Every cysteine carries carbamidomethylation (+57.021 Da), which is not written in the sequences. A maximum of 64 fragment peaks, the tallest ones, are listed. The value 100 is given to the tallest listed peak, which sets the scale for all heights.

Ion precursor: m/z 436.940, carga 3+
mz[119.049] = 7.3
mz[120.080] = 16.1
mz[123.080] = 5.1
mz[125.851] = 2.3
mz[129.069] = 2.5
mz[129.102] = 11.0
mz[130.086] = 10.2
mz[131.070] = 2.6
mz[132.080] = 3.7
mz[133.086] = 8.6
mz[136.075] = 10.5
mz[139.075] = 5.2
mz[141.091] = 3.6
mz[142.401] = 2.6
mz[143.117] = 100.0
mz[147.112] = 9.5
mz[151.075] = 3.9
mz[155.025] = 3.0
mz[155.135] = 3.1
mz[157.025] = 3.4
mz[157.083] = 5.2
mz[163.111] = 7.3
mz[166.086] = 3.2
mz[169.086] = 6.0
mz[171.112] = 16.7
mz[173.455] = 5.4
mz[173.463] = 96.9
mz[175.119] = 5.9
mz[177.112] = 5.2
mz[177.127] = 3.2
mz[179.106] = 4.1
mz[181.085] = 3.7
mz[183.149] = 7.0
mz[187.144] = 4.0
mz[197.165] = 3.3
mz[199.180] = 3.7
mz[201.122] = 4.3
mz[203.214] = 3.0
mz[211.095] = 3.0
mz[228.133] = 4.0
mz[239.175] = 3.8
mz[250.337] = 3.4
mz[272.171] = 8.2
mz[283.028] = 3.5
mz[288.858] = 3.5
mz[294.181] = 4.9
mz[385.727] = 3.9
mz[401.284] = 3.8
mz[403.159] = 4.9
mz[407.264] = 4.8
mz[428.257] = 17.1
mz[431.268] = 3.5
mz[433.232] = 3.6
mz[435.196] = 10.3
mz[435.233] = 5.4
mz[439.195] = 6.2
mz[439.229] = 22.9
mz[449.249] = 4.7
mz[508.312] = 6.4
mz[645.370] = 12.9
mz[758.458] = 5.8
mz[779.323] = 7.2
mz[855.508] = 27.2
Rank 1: GLGILPLHTIFK [99%]
Cleavages seen: 9 of 11; Precursor neutral mass: 1307.798 Da; Stretches of unproven order: G1-L2
Assigned peaks: F immonium 120.080, y1-H2O 129.102, y1-NH3 130.086, a2 143.117, y1 147.112, b2 171.112, b3 228.133, y2 294.181, y3 407.264, y7++ 428.257, precursor-NH3+++ 431.268, int(PLHT) 449.249, y4 508.312, y5 645.370, y6 758.458, y7 855.508

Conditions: Digestion: trypsin. Tandem mass spectra were obtained on Orbitrap Fusion by means of HCD fragmentation.